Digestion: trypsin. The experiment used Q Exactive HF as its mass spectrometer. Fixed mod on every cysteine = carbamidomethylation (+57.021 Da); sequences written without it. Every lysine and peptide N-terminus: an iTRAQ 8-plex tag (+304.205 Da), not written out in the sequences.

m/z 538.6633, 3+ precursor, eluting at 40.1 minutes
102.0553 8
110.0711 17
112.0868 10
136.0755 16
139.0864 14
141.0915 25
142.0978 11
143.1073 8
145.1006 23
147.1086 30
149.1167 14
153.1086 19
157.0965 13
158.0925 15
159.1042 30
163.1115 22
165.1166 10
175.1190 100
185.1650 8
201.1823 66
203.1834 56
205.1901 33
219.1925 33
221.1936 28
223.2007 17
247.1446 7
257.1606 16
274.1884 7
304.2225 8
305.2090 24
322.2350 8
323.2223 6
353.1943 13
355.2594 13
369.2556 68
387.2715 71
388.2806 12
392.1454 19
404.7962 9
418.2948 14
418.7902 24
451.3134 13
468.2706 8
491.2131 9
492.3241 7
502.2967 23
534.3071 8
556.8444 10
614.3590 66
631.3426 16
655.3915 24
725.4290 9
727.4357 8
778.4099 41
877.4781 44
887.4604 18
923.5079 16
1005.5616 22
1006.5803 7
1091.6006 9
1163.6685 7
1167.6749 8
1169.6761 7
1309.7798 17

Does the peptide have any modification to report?
No, none.

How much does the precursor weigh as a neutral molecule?
With 1.00728 as the proton mass, (m/z − 1.00728) × 3 = 1612.968 Da.

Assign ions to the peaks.
mz,ion
102.06,imm E
112.09,imm R-NH3
158.09,y1-NH3
175.12,y1
257.16,y2-NH3
274.19,y2
369.26,b1 2+
387.27,y3
392.15,FED internal
418.79,b2 2+
491.21,VFED internal
492.32,b3 2+
502.30,y4
556.84,b4 2+
614.36,b5 2+
631.34,y5
778.41,y6
877.48,y7

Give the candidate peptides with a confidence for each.
KVFEDIVR (very strong, 99%)

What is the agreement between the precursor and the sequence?
Calculation gives m/z 538.6660, hence an error of -5.0 ppm.

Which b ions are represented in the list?
b1, b2, b3, b4 and b5.